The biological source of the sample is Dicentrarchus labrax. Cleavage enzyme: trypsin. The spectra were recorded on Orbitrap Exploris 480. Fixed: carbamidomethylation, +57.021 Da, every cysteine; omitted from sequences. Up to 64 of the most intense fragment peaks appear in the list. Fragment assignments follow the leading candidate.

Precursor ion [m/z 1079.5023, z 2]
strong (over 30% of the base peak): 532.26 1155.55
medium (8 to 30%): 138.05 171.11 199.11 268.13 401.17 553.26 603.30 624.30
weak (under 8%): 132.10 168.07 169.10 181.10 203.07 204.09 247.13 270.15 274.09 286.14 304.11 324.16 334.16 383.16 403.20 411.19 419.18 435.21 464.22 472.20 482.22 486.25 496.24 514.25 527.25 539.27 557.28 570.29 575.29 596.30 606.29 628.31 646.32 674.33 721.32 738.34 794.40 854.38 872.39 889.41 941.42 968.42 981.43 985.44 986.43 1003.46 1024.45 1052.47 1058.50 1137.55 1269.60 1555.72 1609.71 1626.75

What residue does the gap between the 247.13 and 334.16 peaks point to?
Taking the difference yields 87.03, in agreement with serine (S), residue mass 87.03.

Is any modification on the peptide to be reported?
No, there is none to report.

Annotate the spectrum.
y5+: 532.26
y12+: 1155.55
int. PTSD: 401.17
y6+: 603.30
int. PT: 199.11
int. PPESAA: 553.26
b2+: 171.11
int. PTS-H2O: 268.13
y5-H2O+: 514.25
int. PPE: 324.16
b17+: 1626.75
b9+: 889.41
int. SD: 203.07
y3+: 334.16
b10+: 1003.46
int. PPESA: 482.22
b10-NH3+: 986.43
int. PTS: 286.14
y2+: 247.13
int. PPES: 411.19
y4+: 435.21
b7-H2O+: 628.31
b17-NH3+: 1609.71
int. PT-H2O: 181.10
b6-H2O+: 557.28
b7+: 646.32
b9-NH3+: 872.39
int. AP: 169.10
y1+: 132.10
int. APT: 270.15
b6+: 575.29
y11+: 1058.50
b10-H2O+: 985.44
y12-H2O+: 1137.55
int. TSD: 304.11
b16+: 1555.72
y13+: 1269.60
b4+: 403.20
y7+: 674.33

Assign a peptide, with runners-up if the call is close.
GIMTTAANENPPESAAAPTSDL, very strong

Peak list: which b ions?
b2, b4, b6, b7, b9, b10, b16 and b17.

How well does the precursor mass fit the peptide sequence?
theoretical_mz=1079.5021; error=+0.2 ppm.